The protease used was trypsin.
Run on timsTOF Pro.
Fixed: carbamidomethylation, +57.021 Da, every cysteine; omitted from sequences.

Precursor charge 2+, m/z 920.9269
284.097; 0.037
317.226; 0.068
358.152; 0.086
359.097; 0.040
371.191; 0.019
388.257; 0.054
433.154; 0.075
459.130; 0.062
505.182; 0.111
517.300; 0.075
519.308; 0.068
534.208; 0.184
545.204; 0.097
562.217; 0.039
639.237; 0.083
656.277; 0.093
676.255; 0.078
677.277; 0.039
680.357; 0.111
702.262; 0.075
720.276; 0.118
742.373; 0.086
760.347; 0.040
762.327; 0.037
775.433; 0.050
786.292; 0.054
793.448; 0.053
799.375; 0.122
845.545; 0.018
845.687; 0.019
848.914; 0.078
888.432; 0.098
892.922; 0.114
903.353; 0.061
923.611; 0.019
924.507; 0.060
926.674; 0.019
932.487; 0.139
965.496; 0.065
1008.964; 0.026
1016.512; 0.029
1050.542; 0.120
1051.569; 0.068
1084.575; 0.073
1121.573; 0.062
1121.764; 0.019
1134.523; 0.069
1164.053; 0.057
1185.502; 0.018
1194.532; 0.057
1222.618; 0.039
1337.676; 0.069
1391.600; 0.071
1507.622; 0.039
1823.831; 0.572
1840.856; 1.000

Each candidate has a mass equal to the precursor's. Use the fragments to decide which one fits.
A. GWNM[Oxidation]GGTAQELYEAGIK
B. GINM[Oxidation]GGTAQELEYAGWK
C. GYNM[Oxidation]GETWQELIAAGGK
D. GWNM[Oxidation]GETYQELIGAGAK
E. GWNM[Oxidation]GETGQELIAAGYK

GWNM[Oxidation]GGTAQELYEAGIK, candidate A. Matched b and y ion counts: 12 for A, 0 for B, 1 for C, 4 for D and 4 for E.

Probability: 99%
Matched peaks: 358.152 (b3), 371.191 (internal QEL), 388.257 (y4), 505.182 (b4), 517.300 (y5), 534.208 (a5), 562.217 (b5), 656.277 (b7-CH4SO), 680.357 (y6), 702.262 (b7-H2O), 720.276 (b7), 775.433 (y7-H2O), 793.448 (y7), 799.375 (y15++), 1050.542 (y9), 1121.573 (y10), 1222.618 (y11), 1507.622 (b14-NH3), 1840.856 (parent)